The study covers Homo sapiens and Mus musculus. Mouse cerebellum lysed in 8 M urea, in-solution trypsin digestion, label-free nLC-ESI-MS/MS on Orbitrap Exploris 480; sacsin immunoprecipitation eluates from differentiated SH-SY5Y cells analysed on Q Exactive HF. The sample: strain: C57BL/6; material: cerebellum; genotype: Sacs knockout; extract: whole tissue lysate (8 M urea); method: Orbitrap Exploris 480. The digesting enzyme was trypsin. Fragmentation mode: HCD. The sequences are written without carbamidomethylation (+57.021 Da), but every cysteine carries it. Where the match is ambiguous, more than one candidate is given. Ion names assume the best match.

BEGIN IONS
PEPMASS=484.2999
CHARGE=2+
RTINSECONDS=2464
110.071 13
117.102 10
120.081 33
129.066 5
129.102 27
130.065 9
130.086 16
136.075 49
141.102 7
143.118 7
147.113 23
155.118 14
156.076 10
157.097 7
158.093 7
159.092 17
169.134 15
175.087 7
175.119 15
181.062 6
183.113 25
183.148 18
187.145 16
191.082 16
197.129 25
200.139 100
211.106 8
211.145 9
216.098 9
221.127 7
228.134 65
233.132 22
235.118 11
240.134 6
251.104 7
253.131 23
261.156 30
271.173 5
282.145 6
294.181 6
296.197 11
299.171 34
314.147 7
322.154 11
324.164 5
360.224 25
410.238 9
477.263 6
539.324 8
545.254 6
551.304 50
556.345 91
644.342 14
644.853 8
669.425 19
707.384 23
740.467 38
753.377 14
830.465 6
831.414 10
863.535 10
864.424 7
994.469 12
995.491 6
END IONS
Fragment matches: y1 = 147.113; y2 = 261.156; y3 = 360.224; y5 = 556.345; y6 = 669.425; y7 = 740.467; b2 = 228.134; b3 = 299.171; y1-H2O = 129.102; y1-NH3 = 130.086; y5-NH3 = 539.324; b2-NH3 = 211.106; b3-NH3 = 282.145; a2 = 200.139; a3 = 271.173; internal PV-CO = 169.134; internal IP-CO = 183.148; internal PV = 197.129; internal IP = 211.145; internal PVV = 296.197; internal PVVN = 410.238
Best candidate: NLAIPVVNK, probability 0.99
Modifications: none | Theoretical neutral mass: 966.5862 Da | Bonds covered: 6 of 8 | Observed mass: 966.585 Da